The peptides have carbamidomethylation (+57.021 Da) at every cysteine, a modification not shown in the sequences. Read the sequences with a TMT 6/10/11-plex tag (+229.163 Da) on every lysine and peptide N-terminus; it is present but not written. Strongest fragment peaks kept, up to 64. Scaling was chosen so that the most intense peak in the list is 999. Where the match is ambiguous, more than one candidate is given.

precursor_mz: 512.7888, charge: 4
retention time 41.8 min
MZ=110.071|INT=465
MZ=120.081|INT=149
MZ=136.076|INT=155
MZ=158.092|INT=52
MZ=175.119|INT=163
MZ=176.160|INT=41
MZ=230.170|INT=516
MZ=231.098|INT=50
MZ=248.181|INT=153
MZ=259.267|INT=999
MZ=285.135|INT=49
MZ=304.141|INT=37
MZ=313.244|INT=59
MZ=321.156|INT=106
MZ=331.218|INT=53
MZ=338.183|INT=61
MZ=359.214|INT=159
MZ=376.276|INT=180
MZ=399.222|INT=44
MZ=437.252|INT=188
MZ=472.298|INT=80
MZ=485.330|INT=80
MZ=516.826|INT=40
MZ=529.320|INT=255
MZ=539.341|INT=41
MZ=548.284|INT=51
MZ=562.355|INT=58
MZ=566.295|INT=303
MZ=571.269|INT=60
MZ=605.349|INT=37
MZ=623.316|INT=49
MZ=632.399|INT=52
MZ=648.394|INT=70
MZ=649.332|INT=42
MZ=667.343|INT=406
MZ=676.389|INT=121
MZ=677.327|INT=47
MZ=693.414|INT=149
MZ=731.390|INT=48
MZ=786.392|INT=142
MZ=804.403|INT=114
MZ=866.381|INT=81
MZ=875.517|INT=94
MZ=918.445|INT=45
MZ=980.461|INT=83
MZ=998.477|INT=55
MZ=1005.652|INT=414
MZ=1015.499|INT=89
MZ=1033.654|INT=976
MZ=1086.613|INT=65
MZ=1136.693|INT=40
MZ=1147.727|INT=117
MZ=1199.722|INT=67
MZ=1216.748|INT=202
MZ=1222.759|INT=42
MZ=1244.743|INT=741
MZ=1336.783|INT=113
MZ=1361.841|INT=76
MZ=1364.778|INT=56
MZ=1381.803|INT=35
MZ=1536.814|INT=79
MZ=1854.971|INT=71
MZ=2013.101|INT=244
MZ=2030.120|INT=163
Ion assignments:
175.119,y1
338.183,y2
437.252,y3
566.295,y4
667.343,y5
804.403,y6
918.445,y7
1015.499,y8
359.214,b1
472.298,b2
529.320,b3
676.389,b4
1033.654,b5
1244.743,b7
1381.803,b8
158.092,y1-17
321.156,y2-17
548.284,y4-18
649.332,y5-18
786.392,y6-18
998.477,y8-17
1364.778,b8-17
331.218,a1
648.394,a4
1005.652,a5
1216.748,a7
231.098,TE internal
562.355,GFK internal
110.071,imm H
120.081,imm F
136.076,imm Y
230.170,intact tag
Putative peptide: EIGFKPNHTEVYR
Estimated confidence: 99%
PTMs: only the fixed ones
Chemical formula: C88[13C]8H148N22[15N]2O25
Error: +0.2 ppm
Intensity explained: 65%
Bond coverage: 12 of 12
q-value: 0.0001
From protein: Replication termination protein (rtp, P0CI76)
Residues: 47-59
Taxon: Bacillus subtilis
Measured neutral mass: 2047.126 Da
Residues whose order the peaks leave open: none

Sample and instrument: The sample is from Bacillus subtilis PY79. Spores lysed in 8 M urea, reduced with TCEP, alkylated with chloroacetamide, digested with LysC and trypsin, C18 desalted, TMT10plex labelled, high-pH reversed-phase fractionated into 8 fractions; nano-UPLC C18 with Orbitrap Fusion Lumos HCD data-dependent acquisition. Conditions of this sample: strain: PY79; material: mature spores; extract: high pH reversed-phase peptide fraction; fraction: 5. Digestion enzyme: trypsin.